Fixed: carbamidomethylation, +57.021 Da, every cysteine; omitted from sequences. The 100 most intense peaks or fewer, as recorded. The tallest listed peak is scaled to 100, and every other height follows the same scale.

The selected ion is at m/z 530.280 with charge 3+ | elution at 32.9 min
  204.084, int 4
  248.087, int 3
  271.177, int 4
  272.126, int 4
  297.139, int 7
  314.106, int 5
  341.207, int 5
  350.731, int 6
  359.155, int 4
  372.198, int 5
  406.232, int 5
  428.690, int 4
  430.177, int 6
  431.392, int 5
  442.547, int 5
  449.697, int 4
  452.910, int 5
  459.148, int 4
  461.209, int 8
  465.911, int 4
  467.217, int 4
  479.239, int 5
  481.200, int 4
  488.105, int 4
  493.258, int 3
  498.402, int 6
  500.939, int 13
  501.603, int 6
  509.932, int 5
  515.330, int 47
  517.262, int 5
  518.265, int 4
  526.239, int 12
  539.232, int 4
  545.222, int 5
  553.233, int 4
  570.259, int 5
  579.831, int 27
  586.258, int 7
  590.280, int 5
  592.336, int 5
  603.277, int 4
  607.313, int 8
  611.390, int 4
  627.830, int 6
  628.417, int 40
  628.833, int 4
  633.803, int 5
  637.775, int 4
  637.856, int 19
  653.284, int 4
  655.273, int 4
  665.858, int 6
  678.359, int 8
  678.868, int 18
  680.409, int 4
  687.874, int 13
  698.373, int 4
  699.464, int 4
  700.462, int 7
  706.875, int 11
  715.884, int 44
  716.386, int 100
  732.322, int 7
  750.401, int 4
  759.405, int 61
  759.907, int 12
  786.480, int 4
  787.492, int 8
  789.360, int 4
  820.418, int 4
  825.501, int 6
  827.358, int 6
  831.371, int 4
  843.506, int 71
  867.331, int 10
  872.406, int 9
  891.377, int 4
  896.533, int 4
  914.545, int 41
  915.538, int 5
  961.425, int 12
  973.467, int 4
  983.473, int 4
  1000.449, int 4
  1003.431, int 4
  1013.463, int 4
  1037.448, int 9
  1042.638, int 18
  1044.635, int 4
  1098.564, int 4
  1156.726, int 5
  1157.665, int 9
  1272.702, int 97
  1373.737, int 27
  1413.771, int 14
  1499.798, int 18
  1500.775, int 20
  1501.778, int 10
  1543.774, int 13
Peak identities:
515.330	y4
628.417	y5
786.480	y7
843.506	y8
914.545	y9
1042.638	y10
1157.665	y11
1272.702	y12
1373.737	y13
715.884	y14(2+)
759.405	y15(2+)
961.425	b11
271.177	y2-17
611.390	y5-17
825.501	y8-18
896.533	y9-18
678.868	y13-17(2+)
706.875	y14-18(2+)
1499.798	y15-18
1500.775	y15-17
750.401	y15-18(2+)
586.258	b13-17(2+)
359.155	internal N[Deamidated]DK
759.907	y15(2+) 13C
1501.778	y15-17 13C
Plausible peptides:
  ASGTN[Deamidated]DKAGSALNLLR [90%]
PTMs: deamidation on N5
Molecular formula: C65H113N21O25
Bonds covered: 11 of 15
Residues whose order the peaks leave open: S10-A11, N13-R16

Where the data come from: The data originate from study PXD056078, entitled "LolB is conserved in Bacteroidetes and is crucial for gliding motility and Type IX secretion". This sample is of Flavobacterium johnsoniae origin. The protein sample was treated with trypsin for digestion. Mass spectrometer used: timsTOF Pro.